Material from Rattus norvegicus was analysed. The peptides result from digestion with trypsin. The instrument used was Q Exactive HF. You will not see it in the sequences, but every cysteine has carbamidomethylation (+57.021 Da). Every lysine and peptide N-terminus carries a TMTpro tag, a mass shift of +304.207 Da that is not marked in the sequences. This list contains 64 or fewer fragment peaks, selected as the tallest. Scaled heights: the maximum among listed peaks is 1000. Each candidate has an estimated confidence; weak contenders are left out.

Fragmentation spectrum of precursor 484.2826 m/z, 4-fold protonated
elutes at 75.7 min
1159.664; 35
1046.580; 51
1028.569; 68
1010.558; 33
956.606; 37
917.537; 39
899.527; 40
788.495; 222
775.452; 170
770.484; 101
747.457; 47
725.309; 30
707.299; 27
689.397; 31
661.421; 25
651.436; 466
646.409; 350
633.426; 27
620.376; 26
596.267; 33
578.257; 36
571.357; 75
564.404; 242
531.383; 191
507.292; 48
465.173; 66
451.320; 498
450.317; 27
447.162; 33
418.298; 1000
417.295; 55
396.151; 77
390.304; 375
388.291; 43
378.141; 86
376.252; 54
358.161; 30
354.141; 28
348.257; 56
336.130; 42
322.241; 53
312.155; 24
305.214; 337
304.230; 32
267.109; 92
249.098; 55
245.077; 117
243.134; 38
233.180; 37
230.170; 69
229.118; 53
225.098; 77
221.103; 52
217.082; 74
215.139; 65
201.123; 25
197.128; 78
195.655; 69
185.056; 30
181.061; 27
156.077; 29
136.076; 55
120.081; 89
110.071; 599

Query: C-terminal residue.
Lysine (K).

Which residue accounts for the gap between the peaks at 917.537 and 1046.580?
Here the gap is 129.043, a match for glutamate (E) with its residue mass of 129.043.

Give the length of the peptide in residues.
The peptide has 11 residues.

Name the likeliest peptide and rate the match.
ILDEIEEHSIK
Estimated confidence: 99%

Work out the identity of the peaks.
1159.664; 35 y7
1046.580; 51 y6
1028.569; 68 y6-H2O
1010.558; 33 unassigned
956.606; 37 unassigned
917.537; 39 y5
899.527; 40 y5-H2O
788.495; 222 y4
775.452; 170 b4
770.484; 101 y4-H2O
747.457; 47 a4
725.309; 30 unassigned
707.299; 27 unassigned
689.397; 31 unassigned
661.421; 25 unassigned
651.436; 466 y3
646.409; 350 b3
633.426; 27 y3-H2O
620.376; 26 unassigned
596.267; 33 unassigned
578.257; 36 unassigned
571.357; 75 unassigned
564.404; 242 y2
531.383; 191 b2
507.292; 48 unassigned
465.173; 66 unassigned
451.320; 498 y1
450.317; 27 unassigned
447.162; 33 unassigned
418.298; 1000 b1
417.295; 55 unassigned
396.151; 77 internal-EEH
390.304; 375 a1
388.291; 43 unassigned
378.141; 86 internal-EEH-H2O
376.252; 54 unassigned
358.161; 30 internal-LDE
354.141; 28 internal-EHS
348.257; 56 unassigned
336.130; 42 internal-EHS-H2O
322.241; 53 unassigned
312.155; 24 unassigned
305.214; 337 tag ion
304.230; 32 unassigned
267.109; 92 internal-EH
249.098; 55 internal-EH-H2O
245.077; 117 internal-DE
243.134; 38 internal-EI
233.180; 37 unassigned
230.170; 69 unassigned
229.118; 53 internal-LD
225.098; 77 internal-HS
221.103; 52 unassigned
217.082; 74 internal-DE-CO
215.139; 65 internal-EI-CO
201.123; 25 internal-SI
197.128; 78 unassigned
195.655; 69 unassigned
185.056; 30 unassigned
181.061; 27 unassigned
156.077; 29 unassigned
136.076; 55 unassigned
120.081; 89 unassigned
110.071; 599 H immonium

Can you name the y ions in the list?
y1, y2, y3, y4, y5, y6 and y7.

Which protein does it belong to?
Septin-2 (Septin2, Q91Y81), residues 199 to 209 (not unique: other genes encoding it, 1).